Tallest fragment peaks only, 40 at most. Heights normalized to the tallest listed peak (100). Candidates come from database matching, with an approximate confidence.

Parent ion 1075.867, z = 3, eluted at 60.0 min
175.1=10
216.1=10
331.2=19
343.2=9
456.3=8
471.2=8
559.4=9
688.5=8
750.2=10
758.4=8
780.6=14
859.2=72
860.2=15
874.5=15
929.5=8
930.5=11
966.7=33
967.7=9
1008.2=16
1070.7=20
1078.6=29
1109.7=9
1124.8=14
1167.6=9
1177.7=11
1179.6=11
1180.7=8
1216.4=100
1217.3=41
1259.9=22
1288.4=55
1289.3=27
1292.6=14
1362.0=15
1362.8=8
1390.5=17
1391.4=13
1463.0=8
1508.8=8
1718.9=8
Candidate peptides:
1. TSLGSGFGSPSVTDSRPLNPSAYSSSTLPAQR isolated at M+1 (0.90)
PTMs: none; Formula: C137H218N40O50; Explained intensity: 53%; Cleavages seen: 11 of 31; Taxon: Mus musculus; Stretches of unproven order: T1-S5, S11-D14, S15-A22, Y23-S26, T27-L28, P29-Q31
Ion assignments: 1216.4 y23(2+), 859.2 y8 or y25(3+), 1288.4 y25(2+), 966.7 y18(2+), 1259.9 y24(2+), 331.2 a4, 1390.5 y27(2+), 1362.0 y26(2+), 175.1 y1, 1109.7 y10, 343.2 y6(2+), 1167.6 y22(2+), 929.5 y9-17, 471.2 y4, 1508.8 a16

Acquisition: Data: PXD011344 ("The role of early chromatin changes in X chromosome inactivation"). This one is from Mus musculus. Conditions of this sample: strain: TX1072 female embryonic stem cell line or derived clone; material: embryonic stem cell nuclear extract; extract: anti-FLAG immunoprecipitation, on-bead digest. Digestion was done with trypsin. Mass spectrometer Orbitrap Fusion, fragmentation HCD. Fragment m/z values are accurate only to about 0.5.